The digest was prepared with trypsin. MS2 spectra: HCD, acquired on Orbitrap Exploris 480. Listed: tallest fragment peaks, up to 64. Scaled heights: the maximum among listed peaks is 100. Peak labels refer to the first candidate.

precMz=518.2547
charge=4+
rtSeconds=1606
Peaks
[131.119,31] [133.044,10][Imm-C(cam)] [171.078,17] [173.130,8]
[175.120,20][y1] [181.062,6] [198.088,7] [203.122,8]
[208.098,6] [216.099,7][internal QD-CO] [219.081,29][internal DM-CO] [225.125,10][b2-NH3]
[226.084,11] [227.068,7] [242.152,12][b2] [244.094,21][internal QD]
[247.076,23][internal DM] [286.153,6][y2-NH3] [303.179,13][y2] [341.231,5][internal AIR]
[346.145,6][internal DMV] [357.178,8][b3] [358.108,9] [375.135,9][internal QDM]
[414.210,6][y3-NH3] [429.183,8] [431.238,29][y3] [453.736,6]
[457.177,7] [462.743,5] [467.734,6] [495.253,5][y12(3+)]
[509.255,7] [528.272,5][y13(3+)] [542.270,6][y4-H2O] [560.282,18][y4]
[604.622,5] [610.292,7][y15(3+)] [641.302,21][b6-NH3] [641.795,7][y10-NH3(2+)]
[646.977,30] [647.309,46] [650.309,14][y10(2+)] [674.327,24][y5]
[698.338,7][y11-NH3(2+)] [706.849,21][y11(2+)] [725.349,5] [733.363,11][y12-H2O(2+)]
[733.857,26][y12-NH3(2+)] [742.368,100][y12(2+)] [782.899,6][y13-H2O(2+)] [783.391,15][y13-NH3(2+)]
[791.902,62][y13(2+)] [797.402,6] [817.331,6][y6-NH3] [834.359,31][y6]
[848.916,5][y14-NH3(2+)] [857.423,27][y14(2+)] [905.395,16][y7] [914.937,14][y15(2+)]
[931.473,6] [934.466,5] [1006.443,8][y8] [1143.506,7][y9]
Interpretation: IQDMVAIRHTAC(+57.02)NEQQR
Assignment confidence: secure
Modifications: carbamidomethylation on C12
Calculated mass: 2068.9895 Da
Precursor error: +0.1 ppm
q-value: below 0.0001
Residues whose order the peaks leave open: I1-Q2